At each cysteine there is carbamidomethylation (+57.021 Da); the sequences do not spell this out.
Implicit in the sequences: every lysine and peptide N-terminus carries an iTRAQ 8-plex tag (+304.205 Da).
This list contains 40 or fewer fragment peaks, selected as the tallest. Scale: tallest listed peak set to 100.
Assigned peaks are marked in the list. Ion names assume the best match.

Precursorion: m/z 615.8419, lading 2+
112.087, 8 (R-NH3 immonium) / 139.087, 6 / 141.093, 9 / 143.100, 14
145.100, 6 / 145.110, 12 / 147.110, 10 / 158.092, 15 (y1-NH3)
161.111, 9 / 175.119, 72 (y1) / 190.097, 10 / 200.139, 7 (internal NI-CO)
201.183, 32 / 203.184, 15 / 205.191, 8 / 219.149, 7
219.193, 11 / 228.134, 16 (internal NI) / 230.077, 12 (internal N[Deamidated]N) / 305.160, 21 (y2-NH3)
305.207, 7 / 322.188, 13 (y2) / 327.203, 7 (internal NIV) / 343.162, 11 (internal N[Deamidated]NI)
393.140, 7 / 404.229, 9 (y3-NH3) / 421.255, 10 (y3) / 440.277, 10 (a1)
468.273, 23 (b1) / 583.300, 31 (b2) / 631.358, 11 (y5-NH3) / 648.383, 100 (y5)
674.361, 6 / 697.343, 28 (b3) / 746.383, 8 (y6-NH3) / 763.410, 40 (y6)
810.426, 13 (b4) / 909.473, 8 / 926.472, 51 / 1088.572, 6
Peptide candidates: {"YN[Deamidated]NIVFR": "99%"}
Elemental formula: C50[13C]7H87N14[15N]O15
Calculated mass: 1229.6711 Da
Precursor error: -1.5 ppm
Bonds covered: 6 of 6
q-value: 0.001
Protein match: Porin type major outer membrane protein (MAE_27990, B0JJH9)
Location: 333-339
Protein's organism: Microcystis aeruginosa
Order not shown by the fragments: none

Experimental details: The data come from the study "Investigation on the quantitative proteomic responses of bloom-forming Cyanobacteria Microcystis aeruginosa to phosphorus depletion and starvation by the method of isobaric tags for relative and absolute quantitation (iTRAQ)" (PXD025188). The analysed material came from Microcystis aeruginosa. Experimental condition: strain: FACHB-905; material: cells; medium: BG-11 with varied phosphorus; time: 7 days; mixed conditions: phosphorus 5.4 mg/L (2 replicates), 0.054 mg/L (3 replicates), 0 mg/L (3 replicates); fraction: SCX fraction 5. Digestion was done with trypsin. The peptide ions were fragmented by HCD; the mass spectrometer was Q Exactive HF.